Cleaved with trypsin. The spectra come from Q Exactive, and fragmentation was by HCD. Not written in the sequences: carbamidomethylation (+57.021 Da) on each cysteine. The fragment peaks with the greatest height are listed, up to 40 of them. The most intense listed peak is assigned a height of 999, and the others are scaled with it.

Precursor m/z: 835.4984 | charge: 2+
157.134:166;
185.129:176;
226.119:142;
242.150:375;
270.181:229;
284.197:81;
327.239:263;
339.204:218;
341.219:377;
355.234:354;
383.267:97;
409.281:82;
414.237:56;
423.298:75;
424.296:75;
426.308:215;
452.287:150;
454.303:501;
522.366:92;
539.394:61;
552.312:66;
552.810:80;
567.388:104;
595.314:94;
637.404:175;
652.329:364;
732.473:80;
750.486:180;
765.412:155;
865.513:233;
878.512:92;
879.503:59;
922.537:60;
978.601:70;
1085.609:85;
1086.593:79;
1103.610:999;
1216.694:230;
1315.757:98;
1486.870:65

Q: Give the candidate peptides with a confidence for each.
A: AIGLVLPQLLGKLDGY (almost certain)

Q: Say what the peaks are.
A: 157.13 is a2; 185.13 is b2; 226.12 is PQ internal; 242.15 is b3; 270.18 is GLV internal; 284.20 is IGL internal; 327.24 is a4; 339.20 is LPQ internal; 355.23 is b4; 383.27 is IGLV internal; 414.24 is GKLD internal; 423.30 is LVLP internal; 426.31 is a5; 452.29 is LPQL internal; 454.30 is b5; 539.39 is a6; 552.31 is y10 2+; 552.81 is y10 2+ iso1; 567.39 is b6; 595.31 is y5; 637.40 is PQLLGK internal; 652.33 is y6; 765.41 is y7; 1085.61 is y10-H2O; 1086.59 is y10-NH3; 1103.61 is y10; 1216.69 is y11; 1315.76 is y12

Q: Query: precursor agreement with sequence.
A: Calculated m/z: 835.4980; error: +0.5 ppm.

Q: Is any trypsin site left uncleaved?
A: The enzyme failed to cut after K12, giving a count of 1.